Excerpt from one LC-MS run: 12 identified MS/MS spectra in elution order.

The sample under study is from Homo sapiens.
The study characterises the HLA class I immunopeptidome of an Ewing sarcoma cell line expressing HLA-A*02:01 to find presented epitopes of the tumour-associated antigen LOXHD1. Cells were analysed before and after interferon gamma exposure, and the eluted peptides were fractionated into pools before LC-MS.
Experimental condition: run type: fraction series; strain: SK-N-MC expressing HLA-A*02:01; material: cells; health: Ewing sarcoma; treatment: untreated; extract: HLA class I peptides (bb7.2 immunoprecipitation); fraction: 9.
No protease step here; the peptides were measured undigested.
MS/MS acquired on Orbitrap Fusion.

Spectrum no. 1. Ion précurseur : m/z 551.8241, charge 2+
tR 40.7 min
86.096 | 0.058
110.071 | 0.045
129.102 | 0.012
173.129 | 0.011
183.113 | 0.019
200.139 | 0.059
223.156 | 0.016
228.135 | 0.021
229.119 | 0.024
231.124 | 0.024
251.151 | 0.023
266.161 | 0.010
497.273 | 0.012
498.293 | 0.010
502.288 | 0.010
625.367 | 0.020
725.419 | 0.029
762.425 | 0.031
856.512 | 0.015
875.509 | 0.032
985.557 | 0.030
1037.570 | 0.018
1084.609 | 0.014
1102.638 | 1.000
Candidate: NLLHKHIEV
Estimated confidence: 0.99
Competing matches: nothing close
Intensity explained: 89% | Order not shown by the fragments: N1-L2, H6-I7
Identified fragments:
86.096	imm(L/I)
110.071	imm(H)
200.139	a2
228.135	b2
229.119	y2-H2O
497.273	y4
625.367	y5
725.419	b6-H2O
762.425	y6
856.512	b7
875.509	y7
985.557	b8
1102.638	precursor

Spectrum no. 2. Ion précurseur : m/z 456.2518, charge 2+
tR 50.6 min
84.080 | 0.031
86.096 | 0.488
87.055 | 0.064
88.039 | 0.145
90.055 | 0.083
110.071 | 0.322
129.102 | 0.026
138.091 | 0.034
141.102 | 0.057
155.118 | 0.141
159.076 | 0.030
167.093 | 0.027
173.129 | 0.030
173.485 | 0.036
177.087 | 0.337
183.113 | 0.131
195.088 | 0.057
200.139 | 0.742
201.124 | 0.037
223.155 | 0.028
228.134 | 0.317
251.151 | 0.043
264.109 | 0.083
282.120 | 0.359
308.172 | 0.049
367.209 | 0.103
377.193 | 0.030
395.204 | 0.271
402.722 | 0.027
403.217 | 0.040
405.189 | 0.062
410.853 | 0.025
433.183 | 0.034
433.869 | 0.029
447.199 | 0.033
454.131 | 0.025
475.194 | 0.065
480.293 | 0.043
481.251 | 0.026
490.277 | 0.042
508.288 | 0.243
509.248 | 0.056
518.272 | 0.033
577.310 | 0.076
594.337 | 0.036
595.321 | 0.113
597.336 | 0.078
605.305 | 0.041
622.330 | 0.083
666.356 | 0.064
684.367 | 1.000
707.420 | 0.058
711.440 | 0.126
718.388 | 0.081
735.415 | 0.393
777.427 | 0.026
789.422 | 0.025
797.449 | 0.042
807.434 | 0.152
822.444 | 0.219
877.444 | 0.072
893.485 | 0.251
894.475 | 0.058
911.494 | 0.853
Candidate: NLSGHLLSA
Estimated confidence: 0.99
Competing matches: nothing close
Intensity explained: 76% | Order not shown by the fragments: G4-H5
Identified fragments:
86.096	imm(L/I)
87.055	a1
90.055	y1
110.071	imm(H)
159.076	y2-H2O
167.093	GH-CO internal
173.129	LS-CO internal
177.087	y2
183.113	LS-H2O internal
195.088	GH internal
200.139	a2
201.124	LS internal
223.155	HL-CO internal
228.134	b2
251.151	HL internal
264.109	SGH-H2O internal
282.120	SGH internal
308.172	GHL internal
395.204	LSGH internal
402.722	b8-H2O++
403.217	b8-NH3++
481.251	a5
509.248	b5
594.337	a6
597.336	y6
605.305	b6-NH3
622.330	b6
666.356	y7-H2O
684.367	y7
707.420	a7
718.388	b7-NH3
735.415	b7
797.449	y8
822.444	b8
911.494	precursor

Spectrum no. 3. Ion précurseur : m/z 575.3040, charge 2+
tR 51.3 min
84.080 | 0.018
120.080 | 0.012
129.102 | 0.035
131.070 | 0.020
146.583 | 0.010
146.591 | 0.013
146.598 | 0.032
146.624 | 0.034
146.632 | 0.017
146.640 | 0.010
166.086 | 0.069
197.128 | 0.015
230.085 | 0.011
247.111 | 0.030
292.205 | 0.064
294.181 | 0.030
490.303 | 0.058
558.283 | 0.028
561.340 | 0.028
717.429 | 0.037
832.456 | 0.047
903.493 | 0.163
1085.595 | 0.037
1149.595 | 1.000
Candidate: VM[Oxidation]ADGVAPVFK
Estimated confidence: 0.99
Competing matches: nothing close
Intensity explained: 80% | Order not shown by the fragments: V1-M2, G5-V6, P8-V9, F10-K11
Identified fragments:
84.080	imm(K-NH3)
120.080	imm(F)
129.102	y1-H2O
247.111	b2
294.181	y2
490.303	y4
561.340	y5
717.429	y7
832.456	y8
903.493	y9
1149.595	precursor

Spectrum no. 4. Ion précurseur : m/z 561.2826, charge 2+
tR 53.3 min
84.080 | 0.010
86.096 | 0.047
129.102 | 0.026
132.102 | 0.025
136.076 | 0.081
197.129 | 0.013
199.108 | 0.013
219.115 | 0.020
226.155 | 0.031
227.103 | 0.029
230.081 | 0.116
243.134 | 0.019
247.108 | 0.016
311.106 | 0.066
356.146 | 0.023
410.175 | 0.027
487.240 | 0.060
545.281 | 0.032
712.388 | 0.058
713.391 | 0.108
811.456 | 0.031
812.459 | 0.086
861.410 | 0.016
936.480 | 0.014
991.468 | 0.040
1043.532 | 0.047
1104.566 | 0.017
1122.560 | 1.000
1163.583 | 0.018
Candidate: YM[Oxidation]VPKPEEI
Estimated confidence: 0.99
Competing matches: nothing close
Intensity explained: 23% | Order not shown by the fragments: Y1-M2, P4-K5, P6-E7
Identified fragments:
84.080	imm(K-NH3)
86.096	imm(L/I)
132.102	y1
136.076	imm(Y)
243.134	y2-H2O
247.108	b2-CH4SO
311.106	b2
356.146	PEE internal
410.175	b3
487.240	y4
712.388	y6
811.456	y7
861.410	b7

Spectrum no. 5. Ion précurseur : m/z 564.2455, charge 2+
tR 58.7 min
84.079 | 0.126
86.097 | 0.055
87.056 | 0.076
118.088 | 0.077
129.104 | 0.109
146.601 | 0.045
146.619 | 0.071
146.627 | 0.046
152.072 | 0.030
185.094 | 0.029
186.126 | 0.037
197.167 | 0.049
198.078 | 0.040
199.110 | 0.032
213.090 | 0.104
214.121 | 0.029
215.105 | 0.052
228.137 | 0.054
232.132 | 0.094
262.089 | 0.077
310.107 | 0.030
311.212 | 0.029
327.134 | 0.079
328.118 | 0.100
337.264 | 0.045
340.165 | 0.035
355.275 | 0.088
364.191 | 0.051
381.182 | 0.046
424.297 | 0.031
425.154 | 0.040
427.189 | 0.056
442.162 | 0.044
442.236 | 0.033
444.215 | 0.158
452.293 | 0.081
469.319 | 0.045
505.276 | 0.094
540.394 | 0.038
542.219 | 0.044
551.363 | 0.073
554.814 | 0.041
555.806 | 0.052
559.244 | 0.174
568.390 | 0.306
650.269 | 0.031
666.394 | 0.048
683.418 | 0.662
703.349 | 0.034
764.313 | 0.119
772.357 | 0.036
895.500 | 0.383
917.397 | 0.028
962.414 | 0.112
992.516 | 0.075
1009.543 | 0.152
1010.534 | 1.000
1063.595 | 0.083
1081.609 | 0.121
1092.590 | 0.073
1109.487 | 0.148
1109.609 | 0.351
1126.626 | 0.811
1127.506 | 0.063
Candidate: NM[Oxidation]YPGANPTF
Estimated confidence: 0.90
Competing matches: nothing close
Intensity explained: 7% | Order not shown by the fragments: N1-M2, P4-A6, P8-T9
Identified fragments:
87.056	a1
262.089	b2
364.191	y3
425.154	b3
650.269	b6
703.349	y7
764.313	b7
962.414	b9
Another precursor seems to contribute: KLLNVDPDNV [z=2] - y1 118.088, y2 232.132, b3 355.275, y4 444.215, b4 469.319, y5 559.244, b5 568.390, b6 683.418, y7 772.357, b8 895.500, b9 1009.543

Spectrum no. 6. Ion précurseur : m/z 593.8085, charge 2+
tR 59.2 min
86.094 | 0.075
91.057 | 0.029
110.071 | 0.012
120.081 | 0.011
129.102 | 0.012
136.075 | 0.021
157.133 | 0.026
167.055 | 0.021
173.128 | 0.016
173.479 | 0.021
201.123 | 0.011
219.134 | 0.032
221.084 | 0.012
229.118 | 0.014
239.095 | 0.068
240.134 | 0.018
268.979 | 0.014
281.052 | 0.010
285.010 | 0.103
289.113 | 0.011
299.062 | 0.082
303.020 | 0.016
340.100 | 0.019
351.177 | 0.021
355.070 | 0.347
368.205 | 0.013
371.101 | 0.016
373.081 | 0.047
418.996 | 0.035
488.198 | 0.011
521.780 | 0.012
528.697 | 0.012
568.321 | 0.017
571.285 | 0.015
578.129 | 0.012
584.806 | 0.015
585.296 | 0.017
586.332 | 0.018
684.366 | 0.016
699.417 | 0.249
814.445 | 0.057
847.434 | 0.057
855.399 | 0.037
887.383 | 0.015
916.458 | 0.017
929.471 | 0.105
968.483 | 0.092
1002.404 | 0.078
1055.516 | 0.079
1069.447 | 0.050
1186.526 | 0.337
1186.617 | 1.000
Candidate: GSLDDPNRISL
Estimated confidence: 0.99
Competing matches: nothing close
Intensity explained: 51% | Order not shown by the fragments: G1-S2, P6-R8
Identified fragments:
201.123	y2-H2O
219.134	y2
240.134	b3-H2O
368.205	PNR internal
488.198	b5
521.780	y9++
568.321	PNRIS internal
584.806	precursor-H2O++
585.296	precursor-NH3++
699.417	y6
814.445	y7
855.399	b8
929.471	y8
968.483	b9
1055.516	b10
1186.617	precursor

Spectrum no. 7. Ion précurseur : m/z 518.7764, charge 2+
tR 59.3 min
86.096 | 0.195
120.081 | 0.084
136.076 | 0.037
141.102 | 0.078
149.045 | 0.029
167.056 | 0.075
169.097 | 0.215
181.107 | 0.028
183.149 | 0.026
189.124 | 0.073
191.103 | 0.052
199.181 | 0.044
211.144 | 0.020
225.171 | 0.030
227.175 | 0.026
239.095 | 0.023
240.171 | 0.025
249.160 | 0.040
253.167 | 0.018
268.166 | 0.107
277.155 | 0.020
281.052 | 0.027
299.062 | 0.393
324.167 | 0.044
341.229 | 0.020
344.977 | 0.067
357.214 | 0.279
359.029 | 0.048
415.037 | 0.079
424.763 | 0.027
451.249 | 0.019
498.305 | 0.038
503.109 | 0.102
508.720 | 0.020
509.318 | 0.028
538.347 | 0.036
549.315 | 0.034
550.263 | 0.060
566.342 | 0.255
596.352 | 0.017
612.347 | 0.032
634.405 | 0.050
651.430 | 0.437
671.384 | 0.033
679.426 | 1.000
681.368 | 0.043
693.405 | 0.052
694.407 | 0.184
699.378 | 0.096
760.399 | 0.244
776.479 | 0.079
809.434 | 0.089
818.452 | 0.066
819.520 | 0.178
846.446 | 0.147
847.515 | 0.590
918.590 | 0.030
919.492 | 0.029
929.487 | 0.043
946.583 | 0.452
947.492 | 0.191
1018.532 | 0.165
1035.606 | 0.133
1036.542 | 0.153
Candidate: RLLDGGSFTA
Estimated confidence: 0.90
Competing matches: nothing close
Intensity explained: 16% | Order not shown by the fragments: R1-D4
Identified fragments:
86.096	imm(L/I)
120.081	imm(F)
191.103	y2
253.167	b2-NH3
498.305	b4
612.347	b6
671.384	a7
681.368	b7-H2O
699.378	b7
818.452	a8
846.446	b8
929.487	b9-H2O
947.492	b9
1036.542	precursor
Another precursor seems to contribute: RLAPAGIPAVA [z=2] - y2 189.124, b3 341.229, y4 357.214, b5 509.318, b6 566.342, b7 679.426, b8 776.479, b9 847.515, b10 946.583

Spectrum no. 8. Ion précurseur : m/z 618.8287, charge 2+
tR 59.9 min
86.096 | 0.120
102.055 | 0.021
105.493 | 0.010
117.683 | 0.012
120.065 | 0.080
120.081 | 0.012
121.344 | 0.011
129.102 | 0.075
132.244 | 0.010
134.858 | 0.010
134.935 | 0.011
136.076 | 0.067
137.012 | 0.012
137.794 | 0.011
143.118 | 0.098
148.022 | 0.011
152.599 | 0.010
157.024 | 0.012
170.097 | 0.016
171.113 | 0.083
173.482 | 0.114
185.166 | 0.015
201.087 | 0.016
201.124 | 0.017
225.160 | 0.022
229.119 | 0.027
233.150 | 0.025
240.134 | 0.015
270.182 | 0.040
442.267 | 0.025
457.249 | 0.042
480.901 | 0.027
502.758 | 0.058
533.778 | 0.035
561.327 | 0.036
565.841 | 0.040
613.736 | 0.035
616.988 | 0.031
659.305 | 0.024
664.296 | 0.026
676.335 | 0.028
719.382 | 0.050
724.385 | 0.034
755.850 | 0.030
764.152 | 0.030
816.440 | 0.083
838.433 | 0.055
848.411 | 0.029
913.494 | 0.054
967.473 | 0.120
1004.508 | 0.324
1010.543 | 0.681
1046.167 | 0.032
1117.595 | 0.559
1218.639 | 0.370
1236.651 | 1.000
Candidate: GLVENYKEALT
Estimated confidence: 0.99
Competing matches: nothing close
Intensity explained: 58% | Order not shown by the fragments: G1-L2, K7-A9
Identified fragments:
86.096	imm(L/I)
102.055	y1-H2O
120.065	y1
136.076	imm(Y)
143.118	a2
171.113	b2
233.150	y2
270.182	b3
442.267	KEAL internal
502.758	b9++
533.778	y9++
561.327	y5
659.305	b6-NH3
676.335	b6
724.385	y6
838.433	y7
967.473	y8
1004.508	b9
1117.595	b10
1236.651	precursor

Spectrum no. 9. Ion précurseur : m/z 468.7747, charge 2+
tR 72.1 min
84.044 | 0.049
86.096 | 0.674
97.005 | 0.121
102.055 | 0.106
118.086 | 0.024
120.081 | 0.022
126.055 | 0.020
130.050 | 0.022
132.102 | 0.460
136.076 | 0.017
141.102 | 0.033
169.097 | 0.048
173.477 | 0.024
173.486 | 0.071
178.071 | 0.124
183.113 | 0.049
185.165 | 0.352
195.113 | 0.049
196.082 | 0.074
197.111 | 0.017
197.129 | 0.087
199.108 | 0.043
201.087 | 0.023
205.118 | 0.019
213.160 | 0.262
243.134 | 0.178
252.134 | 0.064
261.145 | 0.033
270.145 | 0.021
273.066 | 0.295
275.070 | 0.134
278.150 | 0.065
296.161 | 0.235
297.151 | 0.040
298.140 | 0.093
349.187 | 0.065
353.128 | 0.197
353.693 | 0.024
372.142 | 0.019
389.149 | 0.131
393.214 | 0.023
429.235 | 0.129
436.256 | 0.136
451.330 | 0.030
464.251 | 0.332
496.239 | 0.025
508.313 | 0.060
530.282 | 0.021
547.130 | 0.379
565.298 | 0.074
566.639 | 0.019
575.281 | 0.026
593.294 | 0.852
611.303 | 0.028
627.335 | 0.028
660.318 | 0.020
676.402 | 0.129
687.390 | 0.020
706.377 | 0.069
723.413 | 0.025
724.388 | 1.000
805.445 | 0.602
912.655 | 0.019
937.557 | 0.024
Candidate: LVPPTPAEI
Estimated confidence: 0.99
Competing matches: nothing close
Intensity explained: 73% | Order not shown by the fragments: L1-V2, P6-A7
Identified fragments:
84.044	imm(E-H2O)
86.096	imm(L/I)
102.055	imm(E)
132.102	y1
141.102	PA-CO internal
169.097	PA internal
185.165	a2
195.113	PP internal
197.129	VP internal
199.108	PT internal
201.087	AE internal
213.160	b2
243.134	y2-H2O
252.134	TPA-H2O internal
261.145	y2
270.145	TPA internal
278.150	PPT-H2O internal
296.161	PPT internal
298.140	PAE internal
393.214	PPTP internal
429.235	y4
464.251	PPTPA internal
496.239	PTPAE internal
508.313	b5
530.282	y5
593.294	PPTPAE internal
627.335	y6
676.402	b7
706.377	y7-H2O
724.388	y7
805.445	b8

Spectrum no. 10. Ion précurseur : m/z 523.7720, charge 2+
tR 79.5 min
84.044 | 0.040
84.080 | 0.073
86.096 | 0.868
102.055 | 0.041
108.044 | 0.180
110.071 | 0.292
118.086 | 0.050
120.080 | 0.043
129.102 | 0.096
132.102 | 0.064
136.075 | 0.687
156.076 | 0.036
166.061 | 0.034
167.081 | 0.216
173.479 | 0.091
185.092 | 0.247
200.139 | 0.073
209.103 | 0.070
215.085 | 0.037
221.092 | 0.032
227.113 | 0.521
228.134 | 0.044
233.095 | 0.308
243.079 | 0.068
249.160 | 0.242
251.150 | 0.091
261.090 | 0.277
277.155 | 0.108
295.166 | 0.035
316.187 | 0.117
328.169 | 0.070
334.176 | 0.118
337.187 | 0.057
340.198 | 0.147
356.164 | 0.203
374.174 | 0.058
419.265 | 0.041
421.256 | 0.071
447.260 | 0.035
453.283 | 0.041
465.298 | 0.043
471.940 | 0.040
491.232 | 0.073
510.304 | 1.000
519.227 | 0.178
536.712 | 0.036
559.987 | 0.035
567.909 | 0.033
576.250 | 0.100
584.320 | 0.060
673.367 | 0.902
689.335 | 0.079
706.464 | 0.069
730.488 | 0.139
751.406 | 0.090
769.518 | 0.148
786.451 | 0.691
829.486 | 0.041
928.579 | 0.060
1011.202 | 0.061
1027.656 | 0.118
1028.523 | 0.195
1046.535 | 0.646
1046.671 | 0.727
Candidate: EMLYGLIHA
Estimated confidence: 0.99
Competing matches: nothing close
Intensity explained: 69% | Order not shown by the fragments: E1-M2, H8-A9
Identified fragments:
84.044	imm(E-H2O)
86.096	imm(L/I)
102.055	a1
110.071	imm(H)
136.075	imm(Y)
209.103	y2-H2O
221.092	YG internal
227.113	y2
233.095	a2
243.079	b2-H2O
249.160	LY-CO internal
251.150	IH internal
261.090	b2
277.155	LY internal
334.176	LYG internal
337.187	y6++
340.198	y3
356.164	b3-H2O
374.174	b3
421.256	GLIH internal
447.260	LYGL internal
453.283	y4
510.304	y5
519.227	b4-H2O
576.250	b5-H2O
673.367	y6
689.335	b6-H2O
786.451	y7
1046.535	precursor

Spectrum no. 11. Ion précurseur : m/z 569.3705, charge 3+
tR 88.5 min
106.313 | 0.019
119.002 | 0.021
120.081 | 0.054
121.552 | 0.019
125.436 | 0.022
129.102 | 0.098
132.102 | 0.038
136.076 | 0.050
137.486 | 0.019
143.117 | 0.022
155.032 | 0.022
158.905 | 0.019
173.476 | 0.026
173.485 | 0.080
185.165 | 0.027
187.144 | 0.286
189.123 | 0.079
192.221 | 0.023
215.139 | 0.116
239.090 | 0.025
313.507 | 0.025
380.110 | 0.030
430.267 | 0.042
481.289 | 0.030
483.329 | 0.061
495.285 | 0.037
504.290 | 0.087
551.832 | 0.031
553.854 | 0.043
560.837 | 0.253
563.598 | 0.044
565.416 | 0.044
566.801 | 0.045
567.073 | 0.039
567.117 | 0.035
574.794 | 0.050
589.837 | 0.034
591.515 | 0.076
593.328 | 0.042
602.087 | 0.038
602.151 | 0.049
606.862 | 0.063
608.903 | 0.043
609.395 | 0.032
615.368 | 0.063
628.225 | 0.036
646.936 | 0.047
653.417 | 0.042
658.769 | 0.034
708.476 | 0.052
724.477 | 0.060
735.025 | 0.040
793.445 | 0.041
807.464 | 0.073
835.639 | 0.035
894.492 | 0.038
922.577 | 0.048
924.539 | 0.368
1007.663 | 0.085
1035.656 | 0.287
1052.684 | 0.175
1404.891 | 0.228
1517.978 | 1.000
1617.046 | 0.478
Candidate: ILLRDLPTLKAAVIVA
Estimated confidence: 0.90
Competing matches: nothing close
Intensity explained: 41% | Order not shown by the fragments: I1-L6, P7-T8, K10-A12
Identified fragments:
189.123	y2
653.417	b12++
724.477	b6
922.577	b8
1007.663	a9
1035.656	b9
1404.891	b13
1517.978	b14
1617.046	b15
Another precursor seems to contribute: TLTSKLYSLL [z=2] - y1 132.102, b2 215.139, y4 495.285, b7 807.464, b8 894.492, y8 924.539

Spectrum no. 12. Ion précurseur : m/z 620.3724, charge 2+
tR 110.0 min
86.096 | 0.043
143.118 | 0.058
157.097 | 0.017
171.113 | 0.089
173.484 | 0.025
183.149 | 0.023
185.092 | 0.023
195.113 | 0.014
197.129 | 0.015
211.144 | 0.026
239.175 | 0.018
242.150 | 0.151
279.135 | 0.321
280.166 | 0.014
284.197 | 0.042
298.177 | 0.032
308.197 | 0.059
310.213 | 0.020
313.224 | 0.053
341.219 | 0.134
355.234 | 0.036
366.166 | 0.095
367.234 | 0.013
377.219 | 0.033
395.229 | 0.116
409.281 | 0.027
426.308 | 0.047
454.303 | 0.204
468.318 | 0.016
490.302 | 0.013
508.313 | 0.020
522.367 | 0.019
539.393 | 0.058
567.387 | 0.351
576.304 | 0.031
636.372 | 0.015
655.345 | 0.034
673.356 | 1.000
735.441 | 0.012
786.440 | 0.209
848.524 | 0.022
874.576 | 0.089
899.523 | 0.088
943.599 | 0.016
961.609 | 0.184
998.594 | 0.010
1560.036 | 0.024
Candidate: GLAVILPPLSPY
Estimated confidence: 0.99
Competing matches: nothing close
Intensity explained: 92% | Order not shown by the fragments: G1-L2, P8-L9, P11-Y12
Identified fragments:
86.096	imm(L/I)
143.118	a2
157.097	SP-CO internal
171.113	b2
183.149	LP-CO internal
185.092	SP internal
195.113	PP internal
211.144	LP internal
242.150	b3
279.135	y2
280.166	PLS-H2O internal
284.197	LAV internal
298.177	PLS internal
308.197	LPP internal
313.224	a4
341.219	b4
366.166	y3
395.229	PPLS internal
426.308	a5
454.303	b5
539.393	a6
567.387	b6
576.304	y5
655.345	y6-H2O
673.356	y6
786.440	y7
874.576	b9
899.523	y8
943.599	b10-H2O
961.609	b10
998.594	y9